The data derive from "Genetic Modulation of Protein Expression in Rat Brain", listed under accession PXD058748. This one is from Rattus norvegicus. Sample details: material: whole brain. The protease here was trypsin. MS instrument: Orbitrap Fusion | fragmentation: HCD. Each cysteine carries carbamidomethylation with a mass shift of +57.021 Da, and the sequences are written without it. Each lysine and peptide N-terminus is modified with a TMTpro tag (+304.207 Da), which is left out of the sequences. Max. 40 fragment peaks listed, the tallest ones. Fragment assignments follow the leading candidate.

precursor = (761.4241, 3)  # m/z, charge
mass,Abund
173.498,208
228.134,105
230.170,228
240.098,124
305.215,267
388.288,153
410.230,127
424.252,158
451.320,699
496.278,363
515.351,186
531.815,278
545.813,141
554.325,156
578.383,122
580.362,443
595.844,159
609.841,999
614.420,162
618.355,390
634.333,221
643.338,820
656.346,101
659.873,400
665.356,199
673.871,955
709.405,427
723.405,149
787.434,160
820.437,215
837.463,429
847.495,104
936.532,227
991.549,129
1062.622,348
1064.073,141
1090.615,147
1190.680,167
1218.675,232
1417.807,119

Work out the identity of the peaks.
y1 +K 451.320 | y2 +E 580.362 | y3 +E 709.405 | y4 +Q 837.463 | y5 +V 936.532 | b5 847.495 | b5^2 424.252 | b7 +GS 991.549 | b7^2 496.278 | b8 +V 1090.615 | b8^2 545.813 | b9 +Q 1218.675 | b9^2 609.841 | b10^2 +Q 673.871 | b11^2 +V 723.405 | b12^2 +Q 787.434 | y4-NH3 820.437 | y4-H2O^2 410.230 | b10-NH3^2 665.356 | a8 1062.622 | a9 1190.680 | internal-VQ 228.134 | intact tag 305.215

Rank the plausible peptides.
#1 RGTVEGSVQQVQEEK, near certain, 99%

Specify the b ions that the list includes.
b5, b7, b8, b9, b10, b11 and b12.